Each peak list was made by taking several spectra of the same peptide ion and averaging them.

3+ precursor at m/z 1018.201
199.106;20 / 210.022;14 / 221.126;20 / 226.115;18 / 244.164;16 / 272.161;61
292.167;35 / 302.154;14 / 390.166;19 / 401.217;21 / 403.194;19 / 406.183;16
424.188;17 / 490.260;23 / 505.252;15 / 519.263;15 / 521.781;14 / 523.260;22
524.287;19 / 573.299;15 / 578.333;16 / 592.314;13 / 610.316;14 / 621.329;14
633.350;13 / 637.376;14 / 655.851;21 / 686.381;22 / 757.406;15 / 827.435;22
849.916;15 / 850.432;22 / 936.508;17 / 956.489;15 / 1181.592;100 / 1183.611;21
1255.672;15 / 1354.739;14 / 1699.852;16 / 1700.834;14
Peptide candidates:
1. GLTFATIKGAGHTVPEYKPQEALAFYSR (90%)
Modified residues: none
Theoretical neutral mass: 3051.5818 Da
Share of listed intensity explained: 54%
Order not shown by the fragments: G1-T3, F4-A5, T6-T13, P15-K18, P19-Q20, A22-R28
Peak annotations:
y7 827.435
y8 +E 956.489
y10 +PQ 1181.592
y14(2+) 849.916
b3 +GLT 272.161
b5 +FA 490.260
b13 1255.672
b14 +V 1354.739
b18(2+) 936.508
b4-H2O 401.217
b6-H2O 573.299
b7-H2O 686.381
a3 244.164
int. PQ 226.115
int. YK 292.167
int. PEY 390.166
int. PQEALA 610.316

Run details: The analysed material came from Zea mays. Fragmentation = CID.